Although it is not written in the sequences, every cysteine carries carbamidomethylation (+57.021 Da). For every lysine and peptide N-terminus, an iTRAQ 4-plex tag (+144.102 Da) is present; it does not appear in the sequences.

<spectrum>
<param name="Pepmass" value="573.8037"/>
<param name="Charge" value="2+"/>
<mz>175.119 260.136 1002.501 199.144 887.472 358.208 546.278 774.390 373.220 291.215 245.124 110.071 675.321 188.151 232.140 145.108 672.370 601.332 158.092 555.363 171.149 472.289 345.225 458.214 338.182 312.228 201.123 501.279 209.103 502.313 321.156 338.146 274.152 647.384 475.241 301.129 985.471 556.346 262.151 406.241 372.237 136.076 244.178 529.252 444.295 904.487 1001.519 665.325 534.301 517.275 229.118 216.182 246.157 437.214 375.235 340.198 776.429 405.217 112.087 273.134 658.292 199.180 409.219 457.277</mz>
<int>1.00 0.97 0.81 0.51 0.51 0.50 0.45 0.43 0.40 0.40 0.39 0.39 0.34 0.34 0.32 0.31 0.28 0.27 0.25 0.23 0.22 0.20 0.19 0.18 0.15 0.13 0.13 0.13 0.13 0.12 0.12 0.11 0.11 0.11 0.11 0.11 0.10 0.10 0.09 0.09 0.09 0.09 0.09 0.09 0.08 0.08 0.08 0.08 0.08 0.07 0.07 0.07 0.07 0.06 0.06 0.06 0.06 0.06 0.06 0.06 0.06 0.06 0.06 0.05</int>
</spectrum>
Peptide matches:
1) DIVEAHYR - 99%
PTMs: only the fixed ones
Error: -2.0 ppm
Bonds covered: 7 of 7
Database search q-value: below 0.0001
Residues the ladder does not order: none
What each peak is: 110.071: H immonium, 112.087: R-NH3 immonium, 136.076: Y immonium, 145.108: cleaved tag, 158.092: y1-NH3+, 175.119: y1+, 201.123: int. VE-CO, 209.103: int. AH, 229.118: int. VE, 232.140: a1+, 260.136: b1+, 273.134: int. HY-CO, 301.129: int. HY, 321.156: y2-NH3+, 338.146: int. EAH, 338.182: y2+, 345.225: a2+, 373.220: b2+, 405.217: b6++, 437.214: int. VEAH, 444.295: a3+, 458.214: y3-NH3+, 472.289: b3+, 475.241: y3+, 529.252: y4-NH3+, 546.278: y4+, 601.332: b4+, 658.292: y5-NH3+, 672.370: b5+, 675.321: y5+, 774.390: y6+, 887.472: y7+

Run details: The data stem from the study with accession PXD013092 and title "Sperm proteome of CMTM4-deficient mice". Species sampled: Mus musculus. Experimental condition: material: sperm; itraq mix: Cmtm4 knockout and wild type. Cleaved with trypsin. Instrument used: Q Exactive.